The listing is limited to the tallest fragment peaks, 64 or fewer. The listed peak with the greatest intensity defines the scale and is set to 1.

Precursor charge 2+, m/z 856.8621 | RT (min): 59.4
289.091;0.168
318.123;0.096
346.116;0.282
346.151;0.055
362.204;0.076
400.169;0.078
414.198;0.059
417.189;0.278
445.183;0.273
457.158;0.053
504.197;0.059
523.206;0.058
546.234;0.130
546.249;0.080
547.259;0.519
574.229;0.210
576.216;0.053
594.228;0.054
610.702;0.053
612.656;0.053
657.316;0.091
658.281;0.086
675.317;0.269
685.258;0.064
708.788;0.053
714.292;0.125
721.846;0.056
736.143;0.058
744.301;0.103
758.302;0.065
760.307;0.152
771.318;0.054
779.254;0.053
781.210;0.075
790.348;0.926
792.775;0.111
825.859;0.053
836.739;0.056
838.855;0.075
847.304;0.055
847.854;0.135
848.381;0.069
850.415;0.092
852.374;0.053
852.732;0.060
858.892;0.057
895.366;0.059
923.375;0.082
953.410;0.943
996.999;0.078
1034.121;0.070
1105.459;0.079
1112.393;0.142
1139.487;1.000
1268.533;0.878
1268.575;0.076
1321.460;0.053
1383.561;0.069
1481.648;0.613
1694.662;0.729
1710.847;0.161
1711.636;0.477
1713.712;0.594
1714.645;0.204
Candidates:
#1 C[+57.0215]AGGVEWYDQGEWR [high]
Mass error: +2.8 ppm; Matched intensity: 59%; Cleavages seen: 9 of 13; Neutral mass: 1711.710 Da; Order taken from the database: C1-A2, G11-R14
What each peak is: 1139.487 = y8 | 953.410 = y7 | 790.348 = y6 | 1268.533 = y9 | 1481.648 = y12 | 547.259 = y4 | 346.116 = b4 | 417.189 = a5 | 445.183 = b5 | 675.317 = y5 | 574.229 = b6 | 289.091 = b3 | 760.307 = b7 | 847.854 = prec-H2O 2+ | 546.234 = a6 | 318.123 = a4 | 657.316 = y5-H2O | 923.375 = b8

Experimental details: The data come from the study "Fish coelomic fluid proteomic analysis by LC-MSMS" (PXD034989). The protein sample was treated with trypsin for digestion. Instrument = timsTOF Pro.